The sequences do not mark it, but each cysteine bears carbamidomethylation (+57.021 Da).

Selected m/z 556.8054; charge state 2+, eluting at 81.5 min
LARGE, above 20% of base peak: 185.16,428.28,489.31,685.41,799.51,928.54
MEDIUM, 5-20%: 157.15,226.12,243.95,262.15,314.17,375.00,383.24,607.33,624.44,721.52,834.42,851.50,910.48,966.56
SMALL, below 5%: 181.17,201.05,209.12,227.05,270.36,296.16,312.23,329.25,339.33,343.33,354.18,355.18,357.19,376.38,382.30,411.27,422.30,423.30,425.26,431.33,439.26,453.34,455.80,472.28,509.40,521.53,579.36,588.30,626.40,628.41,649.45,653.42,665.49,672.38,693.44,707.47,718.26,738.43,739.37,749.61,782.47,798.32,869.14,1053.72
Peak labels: y_2 = 262.15, y_4 = 489.31, y_5 = 588.30, y_6 = 685.41, y_6^2+ = 343.33, y_7 = 799.51, y_8 = 928.54, b_2 = 185.16, b_3 = 314.17, b_4 = 428.28, b_6 = 624.44, b_7 = 738.43, b_8 = 851.50, b_9 = 966.56, y_3-H2O = 357.19, y_4-NH3 = 472.28, y_7-NH3 = 782.47, y_8-H2O = 910.48, b_3-H2O = 296.16, b_4-NH3 = 411.27, b_6-NH3 = 607.33, b_8-NH3 = 834.42, a_2 = 157.15
Peptide: ALENPVNLDK
Estimated confidence: firm, 99%
Explained intensity: 75% | Cleavages seen: 8 of 9 | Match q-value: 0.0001

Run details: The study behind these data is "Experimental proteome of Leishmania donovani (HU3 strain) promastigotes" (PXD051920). Sample organism: Leishmania donovani. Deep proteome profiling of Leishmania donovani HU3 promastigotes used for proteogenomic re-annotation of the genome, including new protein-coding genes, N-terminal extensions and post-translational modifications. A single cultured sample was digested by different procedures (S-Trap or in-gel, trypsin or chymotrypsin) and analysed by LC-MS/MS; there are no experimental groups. Sample conditions: strain: HU3; material: promastigote cells; time: mid-logarithmic growth phase; medium: RPMI with 10% fetal bovine serum and hemin. Enzyme: trypsin. Instrument used: LTQ Orbitrap Velos. Low-resolution MS/MS; allow 0.5 m/z on fragment masses.